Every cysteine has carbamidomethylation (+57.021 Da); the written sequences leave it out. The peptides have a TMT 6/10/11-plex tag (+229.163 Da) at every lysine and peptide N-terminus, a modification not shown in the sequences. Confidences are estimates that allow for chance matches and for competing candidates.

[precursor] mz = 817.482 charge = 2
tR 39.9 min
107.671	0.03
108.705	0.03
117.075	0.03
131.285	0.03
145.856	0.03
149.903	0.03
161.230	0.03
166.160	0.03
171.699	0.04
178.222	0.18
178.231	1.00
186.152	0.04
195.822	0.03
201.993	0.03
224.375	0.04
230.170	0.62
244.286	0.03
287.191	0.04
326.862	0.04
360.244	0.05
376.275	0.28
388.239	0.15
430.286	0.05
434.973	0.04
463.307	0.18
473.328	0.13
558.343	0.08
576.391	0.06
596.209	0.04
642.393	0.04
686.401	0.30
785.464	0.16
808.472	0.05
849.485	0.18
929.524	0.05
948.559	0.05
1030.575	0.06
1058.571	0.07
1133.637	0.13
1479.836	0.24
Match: GTLGQVSGELSK
Estimated probability: 99%
Mods: only the fixed ones
Elemental formula: C65[13C]8H126N16[15N]2O23
Intensity explained: 56%
Observed mass: 1632.949 Da
Order taken from the database: S7-G8
Marked peaks:
230.170 → cleaved tag
287.191 → b1
360.244 → a2
376.275 → y1
388.239 → b2
463.307 → y2
473.328 → a3
558.343 → b4
576.391 → y3
686.401 → b5
785.464 → b6
808.472 → prec-H2O++
849.485 → y6
929.524 → b8
948.559 → y7
1030.575 → a9
1058.571 → b9
1133.637 → y9

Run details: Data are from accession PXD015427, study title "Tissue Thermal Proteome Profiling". The sample is from Rattus norvegicus. The protein sample was treated with trypsin for digestion. Spectra were acquired by HCD fragmentation; the instrument was Q Exactive.